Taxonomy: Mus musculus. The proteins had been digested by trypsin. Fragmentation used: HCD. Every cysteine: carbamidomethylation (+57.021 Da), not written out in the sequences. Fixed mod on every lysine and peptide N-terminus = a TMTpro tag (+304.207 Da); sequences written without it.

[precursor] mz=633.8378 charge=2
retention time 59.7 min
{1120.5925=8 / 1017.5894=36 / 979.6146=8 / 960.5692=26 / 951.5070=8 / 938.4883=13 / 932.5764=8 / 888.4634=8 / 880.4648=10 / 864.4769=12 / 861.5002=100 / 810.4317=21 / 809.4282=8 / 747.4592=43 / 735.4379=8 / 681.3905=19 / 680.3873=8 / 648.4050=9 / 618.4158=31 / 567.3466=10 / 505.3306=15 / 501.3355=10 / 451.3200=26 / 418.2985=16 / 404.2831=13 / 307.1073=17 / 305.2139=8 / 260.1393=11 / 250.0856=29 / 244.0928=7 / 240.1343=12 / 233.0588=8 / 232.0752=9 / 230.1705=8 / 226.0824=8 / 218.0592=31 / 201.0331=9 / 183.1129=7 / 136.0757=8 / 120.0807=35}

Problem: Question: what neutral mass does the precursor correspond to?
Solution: Computed: 1265.661 Da. Method: (m/z − 1.00728) × 2.

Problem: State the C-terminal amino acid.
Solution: Alanine, symbol A.

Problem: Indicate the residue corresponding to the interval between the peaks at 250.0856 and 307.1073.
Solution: The spacing of 57.0217 matches glycine (G), whose residue mass is 57.0215.

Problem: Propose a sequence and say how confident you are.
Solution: ISLENVGCA
Estimated confidence: 99%
Runners-up: none close

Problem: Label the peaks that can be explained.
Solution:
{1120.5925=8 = ? / 1017.5894=36 = b7+ / 979.6146=8 = ? / 960.5692=26 = b6+ / 951.5070=8 = ? / 938.4883=13 = ? / 932.5764=8 = a6+ / 888.4634=8 = ? / 880.4648=10 = ? / 864.4769=12 = ? / 861.5002=100 = b5+ / 810.4317=21 = ? / 809.4282=8 = ? / 747.4592=43 = b4+ / 735.4379=8 = ? / 681.3905=19 = ? / 680.3873=8 = ? / 648.4050=9 = ? / 618.4158=31 = b3+ / 567.3466=10 = ? / 505.3306=15 = b2+ / 501.3355=10 = ? / 451.3200=26 = ? / 418.2985=16 = b1+ / 404.2831=13 = ? / 307.1073=17 = y3+ / 305.2139=8 = cleaved tag / 260.1393=11 = ? / 250.0856=29 = y2+ / 244.0928=7 = int. EN / 240.1343=12 = ? / 233.0588=8 = ? / 232.0752=9 = y2-H2O+ / 230.1705=8 = ? / 226.0824=8 = int. EN-H2O / 218.0592=31 = int. GC / 201.0331=9 = ? / 183.1129=7 = ? / 136.0757=8 = ? / 120.0807=35 = ?}

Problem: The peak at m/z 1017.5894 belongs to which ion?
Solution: The identity of the m/z 1017.5894 peak is b7+: the first 7 residues (ISLENVG), charge 1+.